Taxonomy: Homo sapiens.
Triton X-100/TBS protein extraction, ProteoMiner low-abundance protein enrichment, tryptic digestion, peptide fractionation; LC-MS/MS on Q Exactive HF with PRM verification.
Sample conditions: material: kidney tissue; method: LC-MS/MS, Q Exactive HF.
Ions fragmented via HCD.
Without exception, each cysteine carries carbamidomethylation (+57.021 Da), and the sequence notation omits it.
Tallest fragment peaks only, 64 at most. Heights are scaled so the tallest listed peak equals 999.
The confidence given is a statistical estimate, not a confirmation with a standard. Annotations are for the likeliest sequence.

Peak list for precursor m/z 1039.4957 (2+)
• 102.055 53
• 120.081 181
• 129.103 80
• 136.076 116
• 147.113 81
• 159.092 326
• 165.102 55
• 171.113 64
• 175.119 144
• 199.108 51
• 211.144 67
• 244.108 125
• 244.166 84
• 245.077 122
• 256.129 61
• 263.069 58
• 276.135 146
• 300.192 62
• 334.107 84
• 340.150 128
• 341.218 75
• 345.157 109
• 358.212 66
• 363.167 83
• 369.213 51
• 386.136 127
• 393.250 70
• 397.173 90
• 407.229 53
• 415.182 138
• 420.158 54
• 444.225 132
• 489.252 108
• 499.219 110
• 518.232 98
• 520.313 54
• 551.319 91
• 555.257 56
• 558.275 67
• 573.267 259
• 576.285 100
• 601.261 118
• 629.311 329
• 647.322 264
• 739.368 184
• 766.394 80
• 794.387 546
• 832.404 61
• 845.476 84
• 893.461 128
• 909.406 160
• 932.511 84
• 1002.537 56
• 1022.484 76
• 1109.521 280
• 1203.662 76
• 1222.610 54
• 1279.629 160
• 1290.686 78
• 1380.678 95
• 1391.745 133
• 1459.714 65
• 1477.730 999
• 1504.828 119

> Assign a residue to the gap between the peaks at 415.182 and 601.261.
The two peaks differ by 186.079; this matches tryptophan (W), residue mass 186.079.

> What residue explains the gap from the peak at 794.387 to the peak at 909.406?
Gap of 115.019 observed, consistent with residue mass 115.027 for aspartate (D).

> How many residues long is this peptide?
Length: 18 residues.

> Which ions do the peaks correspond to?
y1 +R 175.119
y4 +NND 518.232
y6 +YL 794.387
y7 +D 909.406
y8 +I 1022.484
y9 +S 1109.521
y10 +L 1222.610
y11 +G 1279.629
y12 +T 1380.678
y13 +P 1477.730
y13²⁺ 739.368
y14²⁺ +W 832.404
b2 +ED 245.077
b4 +LG 415.182
b5 +W 601.261
y13-H2O 1459.714
b3-H2O 340.150
b4-H2O 397.173
a1 102.055
a5 573.267
LG internal 171.113
PT internal 199.108
GW internal 244.108
PTG internal 256.129
PTGL internal 369.213
Imm-Y 136.076
Imm-W 159.092

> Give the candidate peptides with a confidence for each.
EDLGWPTGLSIDYLNNDR, 0.99

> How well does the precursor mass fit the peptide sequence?
The mass error is +0.8 ppm, as the calculated m/z is 1039.4949.

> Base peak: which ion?
The signal at m/z 1477.730 corresponds to y13, namely the last 13 residues (PTGLSIDYLNNDR), charge 1+.

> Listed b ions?
b2, b4 and b5.